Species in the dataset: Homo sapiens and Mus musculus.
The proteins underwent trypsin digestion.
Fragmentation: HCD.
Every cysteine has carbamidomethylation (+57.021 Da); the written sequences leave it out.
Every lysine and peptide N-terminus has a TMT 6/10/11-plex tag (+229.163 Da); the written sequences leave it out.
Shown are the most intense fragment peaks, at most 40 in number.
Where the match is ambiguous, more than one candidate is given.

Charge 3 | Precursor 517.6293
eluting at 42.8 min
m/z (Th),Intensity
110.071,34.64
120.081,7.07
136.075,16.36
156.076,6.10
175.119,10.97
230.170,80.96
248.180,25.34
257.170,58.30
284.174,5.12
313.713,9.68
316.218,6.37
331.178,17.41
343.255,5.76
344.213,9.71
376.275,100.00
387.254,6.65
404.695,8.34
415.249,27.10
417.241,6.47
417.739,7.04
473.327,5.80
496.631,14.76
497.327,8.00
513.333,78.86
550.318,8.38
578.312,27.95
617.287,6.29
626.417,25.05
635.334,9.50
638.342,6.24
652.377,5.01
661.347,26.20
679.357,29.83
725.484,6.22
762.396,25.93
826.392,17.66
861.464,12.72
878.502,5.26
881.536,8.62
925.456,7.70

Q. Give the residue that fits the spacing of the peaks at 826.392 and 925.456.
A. The peaks are 99.064 apart, matching valine (V) with residue mass 99.068.

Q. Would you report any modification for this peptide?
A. Yep: oxidation on M5.

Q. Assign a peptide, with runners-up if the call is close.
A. NAYTM(ox)VLHK (0.99)

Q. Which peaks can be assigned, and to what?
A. 110.071 [imm. H]; 136.075 [imm. Y]; 230.170 [cleaved tag]; 257.170 [y2^2+]; 313.713 [y3^2+]; 316.218 [a1]; 344.213 [b1]; 376.275 [y1]; 387.254 [a2]; 415.249 [b2]; 513.333 [y2]; 550.318 [a3]; 578.312 [b3]; 626.417 [y3]; 661.347 [b4-H2O]; 679.357 [b4]; 725.484 [y4]; 762.396 [b5-CH4SO]; 826.392 [b5]; 861.464 [b6-CH4SO]; 925.456 [b6]